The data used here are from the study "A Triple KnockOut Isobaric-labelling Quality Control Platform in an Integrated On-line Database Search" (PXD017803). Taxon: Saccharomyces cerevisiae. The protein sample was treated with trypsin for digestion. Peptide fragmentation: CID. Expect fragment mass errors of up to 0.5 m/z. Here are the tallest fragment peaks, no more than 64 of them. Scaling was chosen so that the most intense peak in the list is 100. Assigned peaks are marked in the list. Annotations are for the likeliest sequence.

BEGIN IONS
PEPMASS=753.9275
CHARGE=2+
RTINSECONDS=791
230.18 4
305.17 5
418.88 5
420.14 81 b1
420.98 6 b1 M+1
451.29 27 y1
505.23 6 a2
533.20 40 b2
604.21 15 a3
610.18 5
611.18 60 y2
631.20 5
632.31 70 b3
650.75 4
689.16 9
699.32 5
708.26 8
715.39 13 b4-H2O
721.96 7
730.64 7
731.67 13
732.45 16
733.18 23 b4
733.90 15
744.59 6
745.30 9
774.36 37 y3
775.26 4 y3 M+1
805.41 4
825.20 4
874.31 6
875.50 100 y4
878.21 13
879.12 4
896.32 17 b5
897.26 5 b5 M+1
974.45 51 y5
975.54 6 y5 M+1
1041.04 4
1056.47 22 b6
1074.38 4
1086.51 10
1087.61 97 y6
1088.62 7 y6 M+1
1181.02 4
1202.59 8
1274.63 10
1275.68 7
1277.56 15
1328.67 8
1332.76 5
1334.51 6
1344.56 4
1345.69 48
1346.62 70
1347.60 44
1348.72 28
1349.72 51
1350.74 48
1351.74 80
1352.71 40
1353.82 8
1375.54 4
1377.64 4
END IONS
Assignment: (itraq8)-DLVTYC(cam)K(itraq8), 99%
Chemical formula: C53[13C]14H111N15[15N]2O19S
Calculated mass: 1505.8373 Da
Mass error: +2.1 ppm
Explained intensity: 51%
Bond coverage: 6 of 6
From protein: Polyol phosphate phosphatase PYP1 (PYP1, P53981)
Position in protein: 200-206
Order taken from the database: none